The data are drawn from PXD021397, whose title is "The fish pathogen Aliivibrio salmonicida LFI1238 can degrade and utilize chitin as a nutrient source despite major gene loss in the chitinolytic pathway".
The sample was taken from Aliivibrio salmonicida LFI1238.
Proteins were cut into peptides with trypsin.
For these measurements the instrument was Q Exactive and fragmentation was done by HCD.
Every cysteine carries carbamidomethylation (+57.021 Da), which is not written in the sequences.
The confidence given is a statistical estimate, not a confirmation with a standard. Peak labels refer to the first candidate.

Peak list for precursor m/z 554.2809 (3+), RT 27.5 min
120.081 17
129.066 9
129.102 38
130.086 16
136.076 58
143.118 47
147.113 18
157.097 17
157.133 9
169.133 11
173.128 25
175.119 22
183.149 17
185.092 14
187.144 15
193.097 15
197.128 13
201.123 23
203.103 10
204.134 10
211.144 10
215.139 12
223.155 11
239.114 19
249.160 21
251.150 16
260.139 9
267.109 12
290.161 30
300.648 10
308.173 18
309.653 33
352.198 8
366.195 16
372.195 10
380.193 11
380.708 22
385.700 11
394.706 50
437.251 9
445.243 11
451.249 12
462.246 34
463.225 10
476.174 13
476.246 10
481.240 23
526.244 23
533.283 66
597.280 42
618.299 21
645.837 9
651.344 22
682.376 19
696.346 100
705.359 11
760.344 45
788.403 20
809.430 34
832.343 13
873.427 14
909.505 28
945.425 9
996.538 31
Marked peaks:
immonium F	120.081
immonium Y	136.076
a2	143.118
y1	175.119
b3-H2O	290.161
b3	308.173
IHT internal	352.198
LEH internal	380.193
b7-H2O 2+	385.700
b7 2+	394.706
b8 2+	451.249
y4-CH4SO	462.246
HTLE internal	481.240
y4	526.244
y5-CH4SO	533.283
y5	597.280
y10-NH3 2+	618.299
b6	651.344
y6-CH4SO	696.346
y6	760.344
b7	788.403
y7-CH4SO	809.430
y7	873.427
Suggested sequence: GIHTLEHLYAGFM[Oxidation]R - 99%
Error: +1.0 ppm; Matched intensity: 54%; Protein: S-ribosylhomocysteine lyase (luxS, B6EGB5); Stretches of unproven order: G1-H3, T4-E6, G11-M13